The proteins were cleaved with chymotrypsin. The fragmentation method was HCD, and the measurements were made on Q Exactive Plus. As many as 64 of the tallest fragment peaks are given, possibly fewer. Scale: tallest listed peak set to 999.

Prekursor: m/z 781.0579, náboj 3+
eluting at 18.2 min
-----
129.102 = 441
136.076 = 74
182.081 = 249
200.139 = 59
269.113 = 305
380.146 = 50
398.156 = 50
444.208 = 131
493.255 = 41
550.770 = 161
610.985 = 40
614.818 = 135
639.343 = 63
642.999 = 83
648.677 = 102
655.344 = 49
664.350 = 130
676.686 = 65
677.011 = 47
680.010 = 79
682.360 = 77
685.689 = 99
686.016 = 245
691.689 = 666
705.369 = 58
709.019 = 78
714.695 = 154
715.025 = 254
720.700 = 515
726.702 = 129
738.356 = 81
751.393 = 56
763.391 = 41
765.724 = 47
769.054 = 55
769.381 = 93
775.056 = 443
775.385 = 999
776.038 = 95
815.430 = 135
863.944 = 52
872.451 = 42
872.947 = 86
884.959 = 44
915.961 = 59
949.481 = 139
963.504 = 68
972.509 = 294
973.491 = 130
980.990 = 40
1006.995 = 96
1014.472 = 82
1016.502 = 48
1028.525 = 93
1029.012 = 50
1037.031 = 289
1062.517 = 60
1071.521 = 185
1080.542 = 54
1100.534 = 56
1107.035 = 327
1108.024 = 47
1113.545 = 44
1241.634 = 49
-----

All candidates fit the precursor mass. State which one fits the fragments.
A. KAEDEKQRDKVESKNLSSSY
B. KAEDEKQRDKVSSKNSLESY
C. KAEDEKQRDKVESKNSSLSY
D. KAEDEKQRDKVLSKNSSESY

The answer is KAEDEKQRDKVSSKNSLESY, option B. Matched fragment ions of the b and y series: 19 for A, 24 for B, 19 for C and 21 for D.

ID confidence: 99%
Interpreted peaks:
136.076: immonium Y
182.081: y_1
200.139: b_2
269.113: y_2
380.146: y_3-H2O
398.156: y_3
444.208: b_4
493.255: b_8^2
550.770: b_9^2
614.818: b_10^2
655.344: b_11-H2O^2
664.350: b_11^2
738.356: y_19^3
775.056: p-H2O^3
775.385: p-NH3^3
815.430: b_14^2
863.944: b_15-NH3^2
872.451: b_15^2
872.947: b_15^2 isotope
884.959: y_15^2
915.961: b_16^2
949.481: y_16^2
963.504: b_17-H2O^2
972.509: b_17^2
1006.995: y_17^2
1014.472: y_9
1028.525: b_18-NH3^2
1037.031: b_18^2
1062.517: y_18-H2O^2
1071.521: y_18^2
1080.542: b_19^2
1100.534: b_9
1107.035: y_19^2
1113.545: y_10
1241.634: y_11